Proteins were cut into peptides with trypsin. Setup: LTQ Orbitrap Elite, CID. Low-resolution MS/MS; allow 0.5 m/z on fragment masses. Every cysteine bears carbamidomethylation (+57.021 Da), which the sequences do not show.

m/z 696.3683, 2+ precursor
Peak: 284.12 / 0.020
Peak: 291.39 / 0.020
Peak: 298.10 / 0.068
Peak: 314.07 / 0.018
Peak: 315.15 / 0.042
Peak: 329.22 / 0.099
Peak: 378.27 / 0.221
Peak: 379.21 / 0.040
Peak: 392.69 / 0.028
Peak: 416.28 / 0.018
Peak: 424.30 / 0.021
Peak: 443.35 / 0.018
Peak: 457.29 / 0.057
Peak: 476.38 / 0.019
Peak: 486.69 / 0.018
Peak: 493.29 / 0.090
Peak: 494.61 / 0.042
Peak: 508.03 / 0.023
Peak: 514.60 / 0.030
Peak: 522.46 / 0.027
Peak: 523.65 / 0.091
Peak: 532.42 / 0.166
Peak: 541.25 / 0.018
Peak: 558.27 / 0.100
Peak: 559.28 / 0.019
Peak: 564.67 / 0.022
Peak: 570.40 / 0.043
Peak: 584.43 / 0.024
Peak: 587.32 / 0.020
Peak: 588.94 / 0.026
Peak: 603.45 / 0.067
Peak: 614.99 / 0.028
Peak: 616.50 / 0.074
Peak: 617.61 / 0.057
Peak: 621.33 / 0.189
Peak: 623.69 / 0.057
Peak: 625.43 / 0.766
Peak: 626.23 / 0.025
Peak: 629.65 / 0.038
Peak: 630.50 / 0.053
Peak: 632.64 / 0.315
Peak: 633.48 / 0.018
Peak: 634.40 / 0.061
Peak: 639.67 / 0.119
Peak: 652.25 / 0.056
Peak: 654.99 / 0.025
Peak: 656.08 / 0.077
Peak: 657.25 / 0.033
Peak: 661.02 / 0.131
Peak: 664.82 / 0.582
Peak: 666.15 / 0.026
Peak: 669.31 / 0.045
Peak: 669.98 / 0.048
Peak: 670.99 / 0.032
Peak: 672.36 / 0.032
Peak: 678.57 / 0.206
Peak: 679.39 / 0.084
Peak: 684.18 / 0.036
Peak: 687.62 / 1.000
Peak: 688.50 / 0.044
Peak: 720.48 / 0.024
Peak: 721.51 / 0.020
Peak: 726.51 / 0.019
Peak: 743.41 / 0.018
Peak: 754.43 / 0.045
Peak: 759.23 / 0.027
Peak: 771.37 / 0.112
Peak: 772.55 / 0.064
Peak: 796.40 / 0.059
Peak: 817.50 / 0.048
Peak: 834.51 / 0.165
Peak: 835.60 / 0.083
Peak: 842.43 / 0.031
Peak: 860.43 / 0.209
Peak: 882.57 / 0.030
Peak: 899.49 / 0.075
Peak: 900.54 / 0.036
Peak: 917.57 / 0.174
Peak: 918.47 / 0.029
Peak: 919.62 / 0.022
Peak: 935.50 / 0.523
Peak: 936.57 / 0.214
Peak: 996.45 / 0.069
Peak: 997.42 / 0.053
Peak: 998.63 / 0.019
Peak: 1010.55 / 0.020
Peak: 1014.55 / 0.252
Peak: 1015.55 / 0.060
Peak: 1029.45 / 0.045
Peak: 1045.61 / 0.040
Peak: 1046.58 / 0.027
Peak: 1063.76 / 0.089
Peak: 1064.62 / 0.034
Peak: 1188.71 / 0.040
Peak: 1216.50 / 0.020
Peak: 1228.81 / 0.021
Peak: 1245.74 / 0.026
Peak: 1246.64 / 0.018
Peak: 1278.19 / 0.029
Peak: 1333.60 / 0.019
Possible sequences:
* AAWKTNVKDSSGK | 99%
Mods: none; Formula: C60H98N18O20; Matched intensity: 58%; Bond coverage: 11 of 12; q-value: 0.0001; Neutral mass: 1390.722 Da; Residues the ladder does not order: none
What each peak is:
- b3, 329.22
- y4, 378.27
- y4 13C, 379.21
- b4, 457.29
- y5, 493.29
- y10++, 532.42
- b5, 558.27
- b5 13C, 559.28
- y6, 621.33
- y11++, 625.43
- y12++, 661.02
- b6, 672.36
- precursor-H2O++, 687.62
- y7, 720.48
- b7-NH3, 754.43
- b7, 771.37
- b7 13C, 772.55
- y8-NH3, 817.50
- y8, 834.51
- y8 13C, 835.60
- b8-NH3, 882.57
- b8, 899.49
- b8 13C, 900.54
- y9-H2O, 917.57
- y9, 935.50
- y9 13C, 936.57
- b9, 1014.55
- b9 13C, 1015.55
- y10-H2O, 1045.61
- y10, 1063.76
- y10 13C, 1064.62
- b11, 1188.71
- b12, 1245.74
- b12 13C, 1246.64